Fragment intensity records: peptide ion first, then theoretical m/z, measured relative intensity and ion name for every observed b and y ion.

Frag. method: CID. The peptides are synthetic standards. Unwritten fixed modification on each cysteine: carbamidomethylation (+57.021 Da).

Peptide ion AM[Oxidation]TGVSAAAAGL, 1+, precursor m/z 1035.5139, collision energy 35
560.304 <84> y7+; 563.249 <24> b6+; 634.286 <60> b7+
659.372 <60> y8+; 705.324 <169> b8+; 716.394 <24> y9+
776.361 <277> b9+; 817.441 <96> y10+; 847.398 <999> b10+
904.419 <385> b11+; 964.477 <24> y11+

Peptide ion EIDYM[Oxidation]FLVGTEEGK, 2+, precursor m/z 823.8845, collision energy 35
333.177 <20> y3+; 462.219 <60> y4+; 521.224 <10> b4+
563.267 <100> y5+; 620.289 <999> y6+; 645.308 <50> y11++
668.260 <50> b5+; 702.821 <50> y12++; 719.357 <350> y7+
759.363 <50> y13++; 815.328 <100> b6+; 832.441 <150> y8+
928.412 <100> b7+; 979.509 <230> y9+; 1027.480 <270> b8+
1084.502 <40> b9+; 1126.545 <140> y10+; 1185.550 <30> b10+
1289.608 <50> y11+; 1314.592 <20> b11+; 1404.635 <80> y12+
1443.635 <30> b12+; 1500.656 <10> b13+

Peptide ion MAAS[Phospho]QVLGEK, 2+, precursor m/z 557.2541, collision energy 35
203.085 <350> b2+; 274.122 <210> b3+; 276.155 <40> y2+
333.177 <999> y3+; 420.697 <20> y7++; 441.120 <110> b4+
446.261 <559> y4+; 456.215 <210> y8++; 491.734 <250> y9++
545.329 <300> y5+; 569.179 <40> b5+; 668.247 <110> b6+
673.388 <180> y6+; 781.331 <110> b7+; 838.353 <60> b8+
840.386 <320> y7+; 911.423 <649> y8+; 967.395 <190> b9+
982.461 <230> y9+